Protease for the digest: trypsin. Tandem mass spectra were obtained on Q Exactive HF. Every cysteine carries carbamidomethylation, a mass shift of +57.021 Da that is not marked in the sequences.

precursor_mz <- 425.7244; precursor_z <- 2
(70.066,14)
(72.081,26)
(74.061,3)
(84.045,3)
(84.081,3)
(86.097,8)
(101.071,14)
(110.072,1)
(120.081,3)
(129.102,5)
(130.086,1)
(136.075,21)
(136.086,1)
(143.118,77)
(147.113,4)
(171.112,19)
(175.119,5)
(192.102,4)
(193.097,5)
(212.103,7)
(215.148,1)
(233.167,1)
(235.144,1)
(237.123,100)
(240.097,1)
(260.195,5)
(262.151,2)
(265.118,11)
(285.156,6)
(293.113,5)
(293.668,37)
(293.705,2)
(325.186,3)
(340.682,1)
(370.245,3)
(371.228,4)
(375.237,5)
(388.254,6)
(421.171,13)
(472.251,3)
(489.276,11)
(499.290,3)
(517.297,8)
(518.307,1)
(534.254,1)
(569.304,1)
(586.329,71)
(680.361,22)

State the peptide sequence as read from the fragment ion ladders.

The 2+ precursor at m/z 425.7244 corresponds to a neutral mass of 849.434 Da.

y series (read from the C-terminus; start 19.018, water plus a proton):
y1 175.119: +156.101 = R
y2 262.151: +87.032 = S
y3 375.237: +113.086 = L/I
y4 489.276: +114.039 = N
y5 586.329: +97.053 = P
The gap from the last y ion to the whole peptide (MH+) is 264.11, which corresponds to a gap (could be T + Y, in either order)

What the steps support is (264.11 Da)PNLSR; they leave the rest open. L = Leu or Ile.

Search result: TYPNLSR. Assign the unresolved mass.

Gap 264.11 -> TY (264.111)
The peptide's calculated mass is 849.434 Da.

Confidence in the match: 99%
Assignments: a2 at 237.123, y5 at 586.329, y5^2 at 293.668, Imm-Y at 136.075, Imm-P at 70.066, b2 at 265.118, y4 at 489.276, Imm-L/I at 86.097, int PN at 212.103, y5-NH3^2 at 285.156, y3 at 375.237, y1 at 175.119, y4-NH3 at 472.251, a1 at 74.061, int PNL at 325.186, y2 at 262.151, y5-NH3 at 569.304